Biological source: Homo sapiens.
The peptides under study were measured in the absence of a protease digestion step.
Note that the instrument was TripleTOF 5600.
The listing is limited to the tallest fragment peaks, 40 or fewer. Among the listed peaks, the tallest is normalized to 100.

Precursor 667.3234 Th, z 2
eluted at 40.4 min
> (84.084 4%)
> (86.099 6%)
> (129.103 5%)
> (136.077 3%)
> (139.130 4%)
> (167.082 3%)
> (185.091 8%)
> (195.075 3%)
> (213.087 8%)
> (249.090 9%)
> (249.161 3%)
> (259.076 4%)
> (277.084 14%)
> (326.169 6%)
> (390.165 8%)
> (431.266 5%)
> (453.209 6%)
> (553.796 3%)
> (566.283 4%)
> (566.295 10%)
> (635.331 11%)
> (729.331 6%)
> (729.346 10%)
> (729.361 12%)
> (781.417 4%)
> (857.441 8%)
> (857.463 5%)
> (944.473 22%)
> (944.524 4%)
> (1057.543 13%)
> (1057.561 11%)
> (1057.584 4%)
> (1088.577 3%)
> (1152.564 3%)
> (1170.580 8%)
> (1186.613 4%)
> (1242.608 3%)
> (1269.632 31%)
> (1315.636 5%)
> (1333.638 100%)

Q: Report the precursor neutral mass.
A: By the relation M = (m/z − 1.00728) × 2, M is 1332.632 Da.

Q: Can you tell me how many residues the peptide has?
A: A total of 10 residues.

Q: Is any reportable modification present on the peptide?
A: Yes, this peptide has oxidation on M1.

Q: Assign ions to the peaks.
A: 453.21 [y3 +RDY] | 566.30 [y4 +L] | 729.36 [y5 +Y] | 857.44 [y6 +K] | 944.47 [y7 +S] | 1057.56 [y8 +L] | 1186.61 [y9 +E] | 277.08 [b2 +M(ox)E] | 390.17 [b3 +L] | 1152.56 [b9] | 213.09 [b2-CH4SO] | 259.08 [b2-H2O] | 326.17 [b3-CH4SO] | 249.09 [a2] | 1333.64 [precursor] | 86.10 [imm L/I] | 136.08 [imm Y]

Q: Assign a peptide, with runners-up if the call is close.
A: {"M(ox)ELSKYLRDY": "secure"}

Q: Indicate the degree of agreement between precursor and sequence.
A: The expected m/z is 667.3265, making the error -4.6 ppm.

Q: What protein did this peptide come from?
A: T-complex protein 1 subunit eta (CCT7, Q99832), residues 414 to 423.

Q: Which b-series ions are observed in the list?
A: b2, b3 and b9.

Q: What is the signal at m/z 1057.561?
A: The peak at m/z 1057.561 belongs to y8, i.e. the last 8 residues (LSKYLRDY), charge 1+.